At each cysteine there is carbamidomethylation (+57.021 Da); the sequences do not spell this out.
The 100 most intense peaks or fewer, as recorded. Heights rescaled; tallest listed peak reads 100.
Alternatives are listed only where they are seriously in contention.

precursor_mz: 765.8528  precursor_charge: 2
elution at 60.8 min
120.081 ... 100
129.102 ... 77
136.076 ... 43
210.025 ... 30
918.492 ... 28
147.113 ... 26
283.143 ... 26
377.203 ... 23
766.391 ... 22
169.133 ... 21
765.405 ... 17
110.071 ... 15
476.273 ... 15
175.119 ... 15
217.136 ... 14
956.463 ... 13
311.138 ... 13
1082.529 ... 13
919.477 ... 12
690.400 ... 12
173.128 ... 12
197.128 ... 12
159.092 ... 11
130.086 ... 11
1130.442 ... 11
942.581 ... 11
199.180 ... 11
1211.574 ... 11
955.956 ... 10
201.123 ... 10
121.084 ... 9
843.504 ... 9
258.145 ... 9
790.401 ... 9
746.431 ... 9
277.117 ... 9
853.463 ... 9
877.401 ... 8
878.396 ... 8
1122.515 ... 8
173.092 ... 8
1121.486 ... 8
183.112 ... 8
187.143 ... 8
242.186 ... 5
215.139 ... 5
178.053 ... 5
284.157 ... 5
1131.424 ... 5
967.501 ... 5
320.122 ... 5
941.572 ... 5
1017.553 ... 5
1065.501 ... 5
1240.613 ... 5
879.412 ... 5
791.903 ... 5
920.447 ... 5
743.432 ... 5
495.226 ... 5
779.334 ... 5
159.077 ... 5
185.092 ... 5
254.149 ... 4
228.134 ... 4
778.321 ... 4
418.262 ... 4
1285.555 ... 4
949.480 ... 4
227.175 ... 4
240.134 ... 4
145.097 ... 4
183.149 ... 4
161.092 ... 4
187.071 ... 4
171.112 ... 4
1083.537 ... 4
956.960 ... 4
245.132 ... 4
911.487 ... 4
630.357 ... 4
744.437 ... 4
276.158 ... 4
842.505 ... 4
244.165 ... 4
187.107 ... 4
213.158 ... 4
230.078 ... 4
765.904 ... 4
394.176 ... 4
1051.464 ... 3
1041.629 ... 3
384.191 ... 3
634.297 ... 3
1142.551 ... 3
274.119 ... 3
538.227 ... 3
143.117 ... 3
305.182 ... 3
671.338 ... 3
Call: DGFEDNYTIVTEK
ID confidence: 99%
Runners-up: none found
Modified residues: none; Monoisotopic mass: 1529.6886 Da; Explained intensity: 39%; Bonds covered: 9 of 12; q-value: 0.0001; Stretches of unproven order: D1-F3, T8-I9
Explained peaks:
147.11 → y1
276.16 → y2
377.20 → y3
476.27 → y4
690.40 → y6
853.46 → y7
967.50 → y8
1082.53 → y9
1211.57 → y10
320.12 → b3
129.10 → y1-H2O
130.09 → y1-NH3
258.15 → y2-H2O
949.48 → y8-H2O
1065.50 → y9-NH3
120.08 → immonium F
136.08 → immonium Y
121.08 → immonium F+i
1083.54 → y9+i

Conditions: Sample conditions: organism: human gut metagenome; material: feces; clinical group: healthy; extract: protein fraction from sequential DNA/RNA/protein extraction, in-gel tryptic digest. Digestion enzyme: trypsin. The mass spectrometer used for acquisition was Q Exactive HF.